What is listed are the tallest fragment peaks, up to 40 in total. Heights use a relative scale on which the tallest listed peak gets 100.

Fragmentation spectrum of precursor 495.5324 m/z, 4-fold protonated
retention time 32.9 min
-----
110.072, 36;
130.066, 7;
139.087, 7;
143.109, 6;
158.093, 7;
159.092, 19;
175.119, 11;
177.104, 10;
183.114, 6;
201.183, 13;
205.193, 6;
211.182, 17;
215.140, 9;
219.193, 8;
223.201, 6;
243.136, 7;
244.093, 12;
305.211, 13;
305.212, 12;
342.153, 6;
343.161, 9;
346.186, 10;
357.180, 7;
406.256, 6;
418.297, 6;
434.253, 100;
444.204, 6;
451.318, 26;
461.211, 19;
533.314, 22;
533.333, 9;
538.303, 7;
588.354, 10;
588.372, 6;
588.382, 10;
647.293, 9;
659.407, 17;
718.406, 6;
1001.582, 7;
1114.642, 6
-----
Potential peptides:
  (itraq8)-EVQGFLDQVAHK(itraq8): very strong, 99%
Modified residues: an iTRAQ 8-plex tag on the N-terminus and an iTRAQ 8-plex tag on K12
Molecular formula: C75[13C]14H143N23[15N]2O25
Backbone bonds with an ion: 8 of 11
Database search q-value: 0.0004
Source protein: Large ribosomal subunit protein uL16m (MRPL16, A0ABI8AQ77)
Location: 224-235
Measured neutral mass: 1978.100 Da
Residues whose order the peaks leave open: Q3-G4, D7-V9
Marked peaks: imm H at 110.07, internal DQ at 244.09, cleaved tag at 305.21, internal DQV at 343.16, internal LDQ at 357.18, a1 at 406.26, b1 at 434.25, y1 at 451.32, b2 at 533.33, y2 at 588.38, y3 at 659.41, b4 at 718.41, y6 at 1001.58, y7 at 1114.64

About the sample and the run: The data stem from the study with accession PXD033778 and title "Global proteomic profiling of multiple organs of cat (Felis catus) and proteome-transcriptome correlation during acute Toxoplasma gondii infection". Derived from Felis catus. The sample: time: 7 days post-infection. The digesting enzyme was trypsin. Acquisition instrument: TripleTOF 5600.